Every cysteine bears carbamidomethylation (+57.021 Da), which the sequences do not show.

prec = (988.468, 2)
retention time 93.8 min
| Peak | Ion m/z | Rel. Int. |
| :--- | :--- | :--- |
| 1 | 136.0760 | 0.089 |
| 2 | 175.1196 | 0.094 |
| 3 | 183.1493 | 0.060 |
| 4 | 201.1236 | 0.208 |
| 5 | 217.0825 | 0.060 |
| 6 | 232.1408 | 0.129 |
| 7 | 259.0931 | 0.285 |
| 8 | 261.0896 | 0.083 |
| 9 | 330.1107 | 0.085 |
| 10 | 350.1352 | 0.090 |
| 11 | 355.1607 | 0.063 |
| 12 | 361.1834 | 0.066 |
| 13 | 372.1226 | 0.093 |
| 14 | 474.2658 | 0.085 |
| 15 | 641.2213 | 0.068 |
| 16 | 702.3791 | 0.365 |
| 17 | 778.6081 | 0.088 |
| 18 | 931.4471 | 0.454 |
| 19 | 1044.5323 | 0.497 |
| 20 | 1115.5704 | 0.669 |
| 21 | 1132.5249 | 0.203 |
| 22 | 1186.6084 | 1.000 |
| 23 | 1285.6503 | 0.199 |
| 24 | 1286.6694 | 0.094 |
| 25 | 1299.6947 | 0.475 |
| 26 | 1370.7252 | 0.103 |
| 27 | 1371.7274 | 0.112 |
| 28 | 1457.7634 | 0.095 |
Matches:
  EEMESALAALNDVELEGR (99%)
Mods: none; Share of listed intensity explained: 79%; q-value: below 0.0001; Protein's organism: Cajanus cajan; Neutral mass: 1974.921 Da; Order taken from the database: M3-E4, N11-D12, V13-E14
Marked peaks:
175.1196  y1
217.0825  internal-ES
232.1408  y2
259.0931  b2
261.0896  internal-EM
361.1834  y3
372.1226  b3-H2O
474.2658  y4
702.3791  y6
931.4471  y8
1044.5323  y9
1115.5704  y10
1186.6084  y11
1299.6947  y12
1370.7252  y13
1371.7274  y13 isotope
1457.7634  y14

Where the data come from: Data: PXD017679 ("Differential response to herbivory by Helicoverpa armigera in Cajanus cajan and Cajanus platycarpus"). Derived from Cajanus cajan. Sample conditions: material: leaf. The protease used was trypsin. MS used: Q Exactive HF.